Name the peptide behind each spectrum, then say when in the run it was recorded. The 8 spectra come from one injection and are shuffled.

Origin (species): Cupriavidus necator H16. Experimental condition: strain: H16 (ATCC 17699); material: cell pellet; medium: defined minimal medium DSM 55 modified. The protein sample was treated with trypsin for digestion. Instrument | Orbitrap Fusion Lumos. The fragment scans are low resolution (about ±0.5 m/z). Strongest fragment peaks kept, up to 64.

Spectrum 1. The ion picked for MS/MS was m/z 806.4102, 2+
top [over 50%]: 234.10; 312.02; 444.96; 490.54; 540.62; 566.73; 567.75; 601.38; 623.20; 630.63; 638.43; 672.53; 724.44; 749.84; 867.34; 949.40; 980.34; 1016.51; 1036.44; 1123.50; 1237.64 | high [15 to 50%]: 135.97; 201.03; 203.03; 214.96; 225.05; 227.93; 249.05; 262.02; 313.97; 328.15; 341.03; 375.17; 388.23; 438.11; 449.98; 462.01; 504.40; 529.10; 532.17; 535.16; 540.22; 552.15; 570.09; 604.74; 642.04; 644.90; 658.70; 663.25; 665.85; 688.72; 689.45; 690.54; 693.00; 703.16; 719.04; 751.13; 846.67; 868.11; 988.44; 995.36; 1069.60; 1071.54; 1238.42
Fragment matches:
703.16,y6
949.40,y8 +FV
1036.44,y9 +S
1123.50,y10 +S
1237.64,y11 +N
262.02,b2 +NF
663.25,b6
234.10,a2
375.17,y3 or b3
Suggested sequence: NFLNSSFVNVDSLR - confident
Eluted at 126.2 min

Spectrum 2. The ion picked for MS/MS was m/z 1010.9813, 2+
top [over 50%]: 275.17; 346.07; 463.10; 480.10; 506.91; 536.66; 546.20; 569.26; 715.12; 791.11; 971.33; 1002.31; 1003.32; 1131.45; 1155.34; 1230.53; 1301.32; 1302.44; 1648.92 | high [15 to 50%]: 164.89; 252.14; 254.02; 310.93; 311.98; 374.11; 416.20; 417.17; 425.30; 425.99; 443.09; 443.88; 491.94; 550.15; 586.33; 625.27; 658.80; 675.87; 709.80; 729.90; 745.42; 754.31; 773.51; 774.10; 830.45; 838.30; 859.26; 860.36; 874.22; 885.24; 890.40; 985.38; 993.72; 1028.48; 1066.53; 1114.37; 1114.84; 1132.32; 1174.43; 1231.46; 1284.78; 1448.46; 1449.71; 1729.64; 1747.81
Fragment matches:
275.17,y2 +QK
346.07,y3 +A
417.17,y4 +A
546.20,y5 +E
745.42,y7 +KA
859.26,y8 +N
1131.45,y11 +GSQ
1230.53,y12 +V
1448.46,y14 +FA
791.11,b7
890.40,b8 +V
425.99,b4-H2O
1132.32,y11 isotope
1231.46,y12 isotope
Suggested sequence: EAQDEFAVGSQNKAEAAQK - confident
Eluted at 50.9 min

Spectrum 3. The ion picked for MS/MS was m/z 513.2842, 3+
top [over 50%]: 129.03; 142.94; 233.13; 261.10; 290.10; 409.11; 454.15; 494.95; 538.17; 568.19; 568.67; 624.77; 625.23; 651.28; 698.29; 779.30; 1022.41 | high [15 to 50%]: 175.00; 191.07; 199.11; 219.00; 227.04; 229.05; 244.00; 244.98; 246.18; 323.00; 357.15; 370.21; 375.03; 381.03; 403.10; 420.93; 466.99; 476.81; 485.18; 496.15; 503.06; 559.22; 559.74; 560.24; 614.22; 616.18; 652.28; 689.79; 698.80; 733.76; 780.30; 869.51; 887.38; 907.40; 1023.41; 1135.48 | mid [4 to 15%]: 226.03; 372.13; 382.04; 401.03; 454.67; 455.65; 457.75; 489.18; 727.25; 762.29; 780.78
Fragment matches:
175.00,y1 +R
409.11,y3 +YA
538.17,y4 +E
651.28,y5 +I
779.30,y6 +Q
907.40,y7 +K
454.15,y7++
1022.41,y8 +D
1135.48,y9 +I
568.19,y9++
624.77,y10++ +L
698.29,y11++ +F
733.76,y12++ +A
142.94,b2 +AA
290.10,b3 +F
403.10,b4 +L
887.38,b8
229.05,y2-NH3
762.29,y6-NH3
559.22,y9-H2O++
652.28,y5 isotope
780.30,y6 isotope
1023.41,y8 isotope
Suggested sequence: AAFLIDKQIEYAR - confident
Eluted at 92.5 min

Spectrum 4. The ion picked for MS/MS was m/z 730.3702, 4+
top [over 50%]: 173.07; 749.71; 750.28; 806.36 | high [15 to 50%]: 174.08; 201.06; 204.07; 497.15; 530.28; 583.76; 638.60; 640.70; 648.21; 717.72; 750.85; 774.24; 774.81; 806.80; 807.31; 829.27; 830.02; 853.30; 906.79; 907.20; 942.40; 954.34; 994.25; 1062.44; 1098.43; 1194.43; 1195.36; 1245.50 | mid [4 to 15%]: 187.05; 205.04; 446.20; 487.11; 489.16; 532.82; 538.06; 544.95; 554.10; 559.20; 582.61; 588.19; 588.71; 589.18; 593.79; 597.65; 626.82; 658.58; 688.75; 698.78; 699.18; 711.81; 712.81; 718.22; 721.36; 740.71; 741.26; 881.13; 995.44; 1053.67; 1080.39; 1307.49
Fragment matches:
204.07,y2 +GK
487.11,y5 +GPE
588.19,y6 +T
853.30,y8 +HQ
954.34,y9 +T
1053.67,y10 +V
583.76,y11++ +L
721.36,y13++ +M[Oxidation]Q
749.71,y14++ +G
806.36,y15++ +L
538.06,y15+++
906.79,y25+++
201.06,b2 +SI
530.28,b5 +DDV
497.15,b9++
1194.43,b11 +SN
597.65,b11++
1307.49,b12 +I
1245.50,b23++
187.05,y2-NH3
699.18,y7-NH3
1062.44,b10-H2O
173.07,a2
1080.39,b10 or y20++
Suggested sequence: SIDDVKTYASNILGM[Oxidation]QLVTHQTGPEGK - confident
Eluted at 119.4 min

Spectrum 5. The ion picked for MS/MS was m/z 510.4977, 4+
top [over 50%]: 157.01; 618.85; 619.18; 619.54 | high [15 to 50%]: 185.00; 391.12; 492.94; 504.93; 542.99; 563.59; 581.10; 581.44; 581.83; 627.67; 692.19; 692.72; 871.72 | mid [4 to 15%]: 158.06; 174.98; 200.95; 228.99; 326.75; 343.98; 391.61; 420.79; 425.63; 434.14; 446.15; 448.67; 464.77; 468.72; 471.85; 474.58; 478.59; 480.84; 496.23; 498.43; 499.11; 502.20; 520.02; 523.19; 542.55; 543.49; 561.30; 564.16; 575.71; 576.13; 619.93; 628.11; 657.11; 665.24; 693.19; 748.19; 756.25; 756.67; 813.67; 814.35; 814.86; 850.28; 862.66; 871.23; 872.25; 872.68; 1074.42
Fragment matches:
174.98,y1 +R
496.23,y4 +YSA
326.75,y5++ +R
391.12,y6++ +E
627.67,y10++
692.19,y11++ +E
756.25,y12++ +Q
504.93,y12+++
813.67,y13++ +D
542.99,y13+++
871.72,y14++ +D
581.44,y14+++
619.18,y15+++ +I
185.00,b2 +AI
157.01,a2 or y1-H2O
Suggested sequence: AIIDDQEKSEEERYSAR - confident
Eluted at 61.1 min

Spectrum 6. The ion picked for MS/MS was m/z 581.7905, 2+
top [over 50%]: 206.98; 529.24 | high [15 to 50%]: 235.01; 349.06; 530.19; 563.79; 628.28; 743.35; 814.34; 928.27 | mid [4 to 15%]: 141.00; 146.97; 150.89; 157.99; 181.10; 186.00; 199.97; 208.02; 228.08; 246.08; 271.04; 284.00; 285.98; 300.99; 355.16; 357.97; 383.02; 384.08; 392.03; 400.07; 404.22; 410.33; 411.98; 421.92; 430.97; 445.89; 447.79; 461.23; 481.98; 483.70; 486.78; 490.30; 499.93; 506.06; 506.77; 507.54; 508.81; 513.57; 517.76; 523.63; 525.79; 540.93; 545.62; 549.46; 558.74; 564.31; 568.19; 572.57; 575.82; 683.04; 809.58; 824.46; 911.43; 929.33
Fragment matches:
146.97,y1 +K
246.08,y2 +V
529.24,y5 +PAD
628.28,y6 +V
743.35,y7 +D
814.34,y8 +A
928.27,y9 +N
235.01,b2 +SF
349.06,b3 +N
228.08,y2-H2O
911.43,y9-NH3
206.98,a2
392.03,a4
530.19,y5 isotope
929.33,y9 isotope
Suggested sequence: SFNADVPADVK - confident
Eluted at 67.8 min

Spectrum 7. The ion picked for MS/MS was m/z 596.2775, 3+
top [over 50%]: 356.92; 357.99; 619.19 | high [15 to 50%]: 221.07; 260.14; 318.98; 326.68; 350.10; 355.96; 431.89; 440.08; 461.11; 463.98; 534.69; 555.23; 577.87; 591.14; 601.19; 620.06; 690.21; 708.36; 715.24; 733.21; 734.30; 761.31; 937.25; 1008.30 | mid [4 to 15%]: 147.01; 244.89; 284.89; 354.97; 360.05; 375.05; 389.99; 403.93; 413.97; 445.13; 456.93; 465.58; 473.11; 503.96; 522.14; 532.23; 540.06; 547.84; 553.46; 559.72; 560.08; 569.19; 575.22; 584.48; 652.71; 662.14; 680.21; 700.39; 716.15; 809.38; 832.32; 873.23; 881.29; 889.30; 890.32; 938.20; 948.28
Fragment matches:
147.01,y1 +K
260.14,y2 +L
375.05,y3 +D
522.14,y4 +M[Oxidation]
619.19,y5 +P
733.21,y6 +N
937.25,y8 +GM[Oxidation]
1008.30,y9 +A
540.06,y10++ +A
601.19,y5-H2O
715.24,y6-H2O
591.14,b5-H2O
690.21,b6-H2O
761.31,b7-H2O
832.32,b8-H2O
889.30,b9-H2O
445.13,b9-H2O++
680.21,a6
620.06,y5 isotope
716.15,y6-H2O isotope
734.30,y6 isotope
890.32,b9-H2O isotope
938.20,y8 isotope
Suggested sequence: EGMKYVAAGM[Oxidation]NPM[Oxidation]DLK - confident
Eluted at 60.4 min

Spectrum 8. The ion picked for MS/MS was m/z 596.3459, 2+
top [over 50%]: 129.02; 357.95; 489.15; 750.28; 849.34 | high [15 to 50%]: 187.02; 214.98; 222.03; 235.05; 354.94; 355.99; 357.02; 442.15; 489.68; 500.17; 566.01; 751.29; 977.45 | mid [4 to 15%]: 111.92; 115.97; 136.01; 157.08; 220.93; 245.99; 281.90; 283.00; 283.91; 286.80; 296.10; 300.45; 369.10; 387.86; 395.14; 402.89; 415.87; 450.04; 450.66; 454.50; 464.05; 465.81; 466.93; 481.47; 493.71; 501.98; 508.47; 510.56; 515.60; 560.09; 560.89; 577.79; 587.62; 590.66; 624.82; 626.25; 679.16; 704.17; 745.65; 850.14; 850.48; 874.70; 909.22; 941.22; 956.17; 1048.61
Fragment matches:
395.14,y3 +YGR
566.01,y5 +NG
679.16,y6 +I
750.28,y7 +A
849.34,y8 +V
977.45,y9 +K
489.15,y9++
214.98,b2 +TI
442.15,b4 +KV
626.25,b6 +AI
157.08,y1-H2O
187.02,a2
136.01,Imm-Y
751.29,y7 isotope
850.14,y8 isotope
Suggested sequence: TIKVAINGYGR - confident
Eluted at 65.1 min